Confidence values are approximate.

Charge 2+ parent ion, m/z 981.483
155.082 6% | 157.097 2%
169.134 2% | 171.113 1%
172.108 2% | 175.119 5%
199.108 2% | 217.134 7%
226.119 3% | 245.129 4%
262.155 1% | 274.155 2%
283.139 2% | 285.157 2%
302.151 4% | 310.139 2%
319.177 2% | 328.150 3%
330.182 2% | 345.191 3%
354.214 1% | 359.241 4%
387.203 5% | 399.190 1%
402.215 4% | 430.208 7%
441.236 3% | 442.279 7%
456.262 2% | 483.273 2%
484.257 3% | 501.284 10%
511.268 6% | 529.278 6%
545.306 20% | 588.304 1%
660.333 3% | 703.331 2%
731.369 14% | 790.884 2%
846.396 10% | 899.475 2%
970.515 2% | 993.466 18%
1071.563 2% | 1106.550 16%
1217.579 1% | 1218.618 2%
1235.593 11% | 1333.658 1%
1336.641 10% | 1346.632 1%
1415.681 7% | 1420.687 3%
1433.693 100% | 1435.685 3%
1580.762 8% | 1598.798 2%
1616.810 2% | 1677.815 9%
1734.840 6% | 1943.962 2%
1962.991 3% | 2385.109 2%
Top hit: VGAGPFPTELFDADGEALR [0.99]
Theoretical neutral mass: 1960.9531 Da
Bond coverage: 15 of 18
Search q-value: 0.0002
Protein: Adenylosuccinate synthetase (purA2, A0ABY3Z3R6)
Location: 272-290
Observed mass: 1960.951 Da
Matched peaks: 1433.693 [y13+]; 545.306 [y5+]; 993.466 [y9+]; 1106.550 [y10+]; 731.369 [y7+]; 1235.593 [y11+]; 501.284 [a6+]; 1336.641 [y12+]; 846.396 [y8+]; 1677.815 [y15+]; 1580.762 [y14+]; 1415.681 [y13-H2O+]; 217.134 [int(PF-CO)]; 529.278 [b6+]; 1734.840 [y16+]; 511.268 [b6-H2O+]; 155.082 [int(GP)]; 175.119 [y1+]; 302.151 [int(GPF)]; 245.129 [int(PF)]; 359.241 [y3+]; 328.150 [int(PTE)]; 660.333 [y6+]; 441.236 [int(PTEL)]; 226.119 [int(AGP)]; 310.139 [int(PTE-H2O)]; 285.157 [b4+]; 157.097 [b2+]; 199.108 [int(PT)]; 790.884 [y14++]; 283.139 [int(GAGP)]; 703.331 [int(PTELFD)]; 588.304 [int(PTELF)]; 171.113 [int(PT-CO)]; 1217.579 [y11-H2O+]

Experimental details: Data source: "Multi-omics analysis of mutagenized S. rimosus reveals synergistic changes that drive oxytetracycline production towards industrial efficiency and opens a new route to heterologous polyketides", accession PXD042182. Sample origin: Streptomyces rimosus subsp. rimosus. Sample details: material: cells. The digesting enzyme was trypsin. The instrument was Q Exactive HF. The peak lists were processed by MaxQuant, which moves fragments of known charge to their 1+ m/z.